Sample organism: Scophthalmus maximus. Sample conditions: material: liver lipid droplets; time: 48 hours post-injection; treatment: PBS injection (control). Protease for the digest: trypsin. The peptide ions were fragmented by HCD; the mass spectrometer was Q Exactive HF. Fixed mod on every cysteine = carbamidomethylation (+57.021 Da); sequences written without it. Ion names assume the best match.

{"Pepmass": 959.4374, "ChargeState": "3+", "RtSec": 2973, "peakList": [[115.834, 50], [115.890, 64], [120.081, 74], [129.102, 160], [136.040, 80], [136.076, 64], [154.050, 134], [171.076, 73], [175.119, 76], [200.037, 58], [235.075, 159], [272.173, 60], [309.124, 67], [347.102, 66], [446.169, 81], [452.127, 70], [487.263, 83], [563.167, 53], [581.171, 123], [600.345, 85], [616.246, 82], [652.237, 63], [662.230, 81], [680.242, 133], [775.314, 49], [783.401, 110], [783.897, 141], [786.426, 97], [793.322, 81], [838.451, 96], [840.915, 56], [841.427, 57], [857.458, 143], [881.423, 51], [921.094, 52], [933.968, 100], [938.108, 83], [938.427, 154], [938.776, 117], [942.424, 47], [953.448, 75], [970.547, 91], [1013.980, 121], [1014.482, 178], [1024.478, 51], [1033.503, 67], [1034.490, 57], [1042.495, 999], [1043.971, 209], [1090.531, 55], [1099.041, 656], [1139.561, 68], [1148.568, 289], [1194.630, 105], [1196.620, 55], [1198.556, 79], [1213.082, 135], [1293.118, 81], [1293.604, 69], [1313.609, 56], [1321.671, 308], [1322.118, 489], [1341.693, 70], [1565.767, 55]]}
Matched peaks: 120.08 Imm-F | 171.08 b(2)-CH4SO | 175.12 y(1) | 235.08 b(2) | 272.17 y(2) | 347.10 internal GCE | 446.17 internal GCEV | 452.13 b(4) | 487.26 y(4) | 563.17 b(5)-H2O | 581.17 b(5) | 600.35 y(5) | 662.23 b(6)-H2O | 680.24 b(6) | 775.31 b(7)-H2O | 783.40 y(13)++ | 783.90 y(13)++ isotope | 786.43 y(6) | 793.32 b(7) | 840.92 y(14)++ | 857.46 y(7) | 933.97 y(16)++ | 938.11 precursor-CH4SO+++ | 953.45 precursor-H2O+++ | 970.55 y(8) | 1013.98 y(17)++ | 1014.48 y(17)++ isotope | 1033.50 y(18)-H2O++ | 1042.50 y(18)++ | 1090.53 y(19)-NH3++ | 1099.04 y(19)++ | 1139.56 y(20)-H2O++ | 1148.57 y(20)++ | 1194.63 y(10) | 1213.08 y(21)++ | 1293.12 y(22)++ | 1341.69 y(11)
Proposed peptide: SM[Oxidation]GCEVIGCSVDSHFSHLAWINTPR [99%]
Molecular formula: C122H186N36O39S3 | Theoretical neutral mass: 2875.2840 Da | Mass error: +2.2 ppm | Matched intensity: 64% | Residues whose order the peaks leave open: S1-M2, S10-V11, S13-H14, S16-H17, N22-T23